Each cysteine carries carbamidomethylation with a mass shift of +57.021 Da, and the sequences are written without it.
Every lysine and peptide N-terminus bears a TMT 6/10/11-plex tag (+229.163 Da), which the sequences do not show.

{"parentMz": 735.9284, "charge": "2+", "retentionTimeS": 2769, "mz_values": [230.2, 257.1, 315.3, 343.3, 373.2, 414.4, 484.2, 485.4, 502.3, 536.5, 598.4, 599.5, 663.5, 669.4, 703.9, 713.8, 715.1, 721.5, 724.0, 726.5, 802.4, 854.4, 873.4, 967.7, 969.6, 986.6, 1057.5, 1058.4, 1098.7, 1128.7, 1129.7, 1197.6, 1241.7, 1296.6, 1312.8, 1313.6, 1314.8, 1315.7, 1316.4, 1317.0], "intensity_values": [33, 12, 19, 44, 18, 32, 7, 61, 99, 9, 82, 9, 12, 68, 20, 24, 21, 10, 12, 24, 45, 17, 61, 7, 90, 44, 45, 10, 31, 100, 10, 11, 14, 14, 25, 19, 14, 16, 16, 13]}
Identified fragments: y_2-NH3 257.1; a_1 315.3; b_1 343.3; y_3 373.2; b_2 414.4; y_4-H2O 484.2; b_3 485.4; y_4 502.3; b_4 598.4; b_4 iso1 599.5; b_5 669.4; b_6 726.5; y_7 802.4; b_7 854.4; y_8 873.4; b_8 969.6; y_9 986.6; y_10 1057.5; y_10 iso1 1058.4; b_9 1098.7; y_11 1128.7; y_11 iso1 1129.7; b_10 1197.6; b_11 1296.6
Peptide: IAALAGQDEVVR
ID confidence: 99%
Theoretical neutral mass: 1469.8405 Da | Observed mass: 1469.842 Da | Residues the ladder does not order: none

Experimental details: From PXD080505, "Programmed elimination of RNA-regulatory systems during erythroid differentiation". The study covers Homo sapiens and Mus musculus. Recorded for this sample: material: sorted blood reticulocytes; method: TMT multiplexed, SPS-MS3 with FAIMS; fraction: BPRP fraction 06. The sample was digested using trypsin. Fragmentation = CID. Fragments were measured at unit resolution, so match them within 0.5 m/z.